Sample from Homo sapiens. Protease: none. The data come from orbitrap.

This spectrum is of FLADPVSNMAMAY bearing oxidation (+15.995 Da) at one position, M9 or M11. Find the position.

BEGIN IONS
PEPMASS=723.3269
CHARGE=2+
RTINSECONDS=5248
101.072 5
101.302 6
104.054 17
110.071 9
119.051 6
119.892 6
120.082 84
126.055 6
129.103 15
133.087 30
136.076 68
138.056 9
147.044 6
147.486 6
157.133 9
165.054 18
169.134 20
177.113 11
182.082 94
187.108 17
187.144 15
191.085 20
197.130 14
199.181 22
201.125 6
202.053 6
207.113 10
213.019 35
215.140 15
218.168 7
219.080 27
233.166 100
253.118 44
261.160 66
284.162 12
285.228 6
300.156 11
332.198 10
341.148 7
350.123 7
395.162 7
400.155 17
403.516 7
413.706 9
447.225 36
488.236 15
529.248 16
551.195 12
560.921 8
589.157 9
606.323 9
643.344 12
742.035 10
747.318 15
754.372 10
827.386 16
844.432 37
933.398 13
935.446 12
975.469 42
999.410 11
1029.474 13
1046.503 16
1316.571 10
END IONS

The modification is on M11: FLADPVSNMAM[Oxidation]AY. The fragment evidence, y3 at 400.155, b9 at 975.469 and b10 at 1046.503, agrees with M11 but not with M9.

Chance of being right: 0.99
Ions assigned:
182.082 y1
253.118 y2
400.155 y3
999.410 y9
261.160 b2
332.198 b3
447.225 b4
643.344 b6
844.432 b8
975.469 b9
1046.503 b10
827.386 b8-NH3
1029.474 b10-NH3
233.166 a2
169.134 internal-PV-CO
187.108 internal-VS
191.085 internal-AM[Oxidation]-CO
197.130 internal-PV
219.080 internal-AM[Oxidation]
284.162 internal-PVS
300.156 internal-LAD
350.123 internal-MAM[Oxidation]
529.248 internal-PVSNM
104.054 M immonium
120.082 F immonium
136.076 Y immonium